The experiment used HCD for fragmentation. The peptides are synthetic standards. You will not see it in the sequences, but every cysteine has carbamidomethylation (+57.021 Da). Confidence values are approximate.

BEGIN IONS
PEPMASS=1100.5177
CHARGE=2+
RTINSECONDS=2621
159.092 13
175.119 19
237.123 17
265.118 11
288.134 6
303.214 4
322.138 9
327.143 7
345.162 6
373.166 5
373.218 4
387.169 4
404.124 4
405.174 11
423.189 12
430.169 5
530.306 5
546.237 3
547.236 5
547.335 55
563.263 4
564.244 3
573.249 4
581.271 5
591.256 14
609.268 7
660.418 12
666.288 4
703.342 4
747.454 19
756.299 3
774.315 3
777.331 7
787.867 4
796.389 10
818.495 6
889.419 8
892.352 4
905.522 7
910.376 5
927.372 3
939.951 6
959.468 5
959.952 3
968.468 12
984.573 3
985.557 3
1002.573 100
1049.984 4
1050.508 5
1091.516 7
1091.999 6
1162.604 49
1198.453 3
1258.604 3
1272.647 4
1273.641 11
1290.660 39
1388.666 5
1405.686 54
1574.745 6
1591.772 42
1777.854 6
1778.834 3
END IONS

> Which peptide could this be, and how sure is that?
TYGTWWDQCPSASLPFKR, probability 0.99

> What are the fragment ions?
1002.57	y9
547.34	y4
1405.69	y12
1162.60	y10
1591.77	y13
1290.66	y11
175.12	y1
747.45	y6
237.12	a2
591.26	b5-18
159.09	immonium W
968.47	y16^2
660.42	y5
423.19	b4
265.12	b2
405.17	b4-18
1273.64	y11-17
796.39	y13^2
322.14	b3
889.42	y14^2
1091.52	prec-18^2
777.33	b6-18
609.27	b5
905.52	y8
1092.00	prec-17^2
1574.75	y13-17
1777.85	y14
939.95	y15^2
288.13	int(TW)
818.50	y7
910.38	b7
430.17	int(WDQ)
530.31	y4-17
581.27	a5
373.17	int(WW)
1388.67	y12-17
959.47	y16-18^2
404.12	int(DQC)
703.34	y12^2
892.35	b7-18
1049.98	y17^2
1272.65	y11-18
787.87	y13-17^2
303.21	y2
985.56	y9-17
1198.45	b9
984.57	y9-18
959.95	y16-17^2

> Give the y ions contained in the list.
y1, y2, y4, y5, y6, y7, y8, y9, y10, y11, y12, y13, y14, y15, y16 and y17.

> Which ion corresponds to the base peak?
Peak m/z 1002.573 -> y9: the last 9 residues (PSASLPFKR), charge 1+.